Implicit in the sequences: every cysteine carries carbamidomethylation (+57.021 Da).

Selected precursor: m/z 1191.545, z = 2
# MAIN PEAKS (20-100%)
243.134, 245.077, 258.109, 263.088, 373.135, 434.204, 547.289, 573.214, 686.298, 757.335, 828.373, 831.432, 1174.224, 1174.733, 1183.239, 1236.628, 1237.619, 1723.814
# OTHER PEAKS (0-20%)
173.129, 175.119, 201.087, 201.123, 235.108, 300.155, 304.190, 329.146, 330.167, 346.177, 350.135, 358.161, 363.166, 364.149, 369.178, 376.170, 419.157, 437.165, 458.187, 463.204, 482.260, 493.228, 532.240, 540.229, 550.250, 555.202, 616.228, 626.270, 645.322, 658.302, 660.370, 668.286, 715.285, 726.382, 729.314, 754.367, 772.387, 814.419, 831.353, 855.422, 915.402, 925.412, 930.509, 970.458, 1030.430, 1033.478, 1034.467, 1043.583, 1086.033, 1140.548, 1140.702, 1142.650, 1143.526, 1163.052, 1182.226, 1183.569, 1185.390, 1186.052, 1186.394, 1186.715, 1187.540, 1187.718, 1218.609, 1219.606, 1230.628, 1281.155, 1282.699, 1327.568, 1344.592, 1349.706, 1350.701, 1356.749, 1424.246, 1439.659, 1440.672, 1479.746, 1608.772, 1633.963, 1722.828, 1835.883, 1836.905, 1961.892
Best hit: AEQEDIAASDINSILGEYSIED
ID confidence: 0.99
Competing matches: none found
Formula: C100H156N24O43 | Monoisotopic mass: 2381.0758 Da | Share of listed intensity explained: 32% | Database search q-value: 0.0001 | Taxon: Synechocystis sp. | Order not shown by the fragments: A1-E2, N12-S13, L15-E17, E21-D22
Explained peaks: 263.088 is y2, 376.170 is y3, 463.204 is y4, 626.270 is y5, 925.412 is y8, 201.087 is b2, 329.146 is b3, 458.187 is b4, 573.214 is b5, 686.298 is b6, 757.335 is b7, 828.373 is b8, 915.402 is b9, 1030.430 is b10, 1143.526 is b11, 1344.592 is b13, 245.077 is y2-18, 358.161 is y3-18, 555.202 is b5-18, 668.286 is b6-18, 1327.568 is b13-17, 1439.659 is b14-18, 658.302 is a6, 300.155 is int DIA, 330.167 is int SIE, 350.135 is int GEY, 373.135 is int QED, 437.165 is int GEYS, 493.228 is int EYSI, 1440.672 is b14-18 isotope

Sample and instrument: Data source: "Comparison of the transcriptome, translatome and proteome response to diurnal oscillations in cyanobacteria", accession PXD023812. Material from Synechocystis sp. PCC 6803 substr. GT-I was analysed. Conditions of this sample: strain: PCC 6803 substrain GT-I; material: cells; medium: BG-11; setting: turbidostat photobioreactor, artificial day-night light regime, 7% CO2. Protease: trypsin. The measurements used Q Exactive HF as the mass spectrometer and HCD for fragmentation.